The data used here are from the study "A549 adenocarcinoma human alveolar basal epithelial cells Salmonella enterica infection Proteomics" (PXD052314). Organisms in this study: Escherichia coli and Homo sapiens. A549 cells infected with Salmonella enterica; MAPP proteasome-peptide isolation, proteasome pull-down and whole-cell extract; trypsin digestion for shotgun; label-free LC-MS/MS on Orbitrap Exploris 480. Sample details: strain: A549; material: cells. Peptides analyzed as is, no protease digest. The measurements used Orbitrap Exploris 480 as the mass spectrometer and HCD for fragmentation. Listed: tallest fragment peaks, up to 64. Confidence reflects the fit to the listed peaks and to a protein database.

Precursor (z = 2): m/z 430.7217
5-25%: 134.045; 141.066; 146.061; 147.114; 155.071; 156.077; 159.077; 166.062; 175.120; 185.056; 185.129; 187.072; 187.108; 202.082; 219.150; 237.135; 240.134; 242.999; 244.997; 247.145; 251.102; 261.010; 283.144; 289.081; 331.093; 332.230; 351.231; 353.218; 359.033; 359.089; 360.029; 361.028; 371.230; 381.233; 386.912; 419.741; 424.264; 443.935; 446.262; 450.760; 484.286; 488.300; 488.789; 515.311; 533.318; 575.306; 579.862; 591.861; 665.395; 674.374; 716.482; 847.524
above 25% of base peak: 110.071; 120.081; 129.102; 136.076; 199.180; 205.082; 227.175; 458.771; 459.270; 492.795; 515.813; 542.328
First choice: ADVEKLAD (prob. 90%)
Formula: C36H61N9O15; Theoretical neutral mass: 859.4287 Da; Precursor mass error: +0.2 ppm; Intensity explained: 9%; Bond coverage: 5 of 7; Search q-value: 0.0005; From protein: TIP41-like protein (TIPRL, O75663); Species: Homo sapiens; Residues the ladder does not order: A1-D2, K5-L6
Peak identities:
134.05 → y1
159.08 → a2
187.07 → b2
205.08 → y2
446.26 → y4
575.31 → y5
674.37 → y6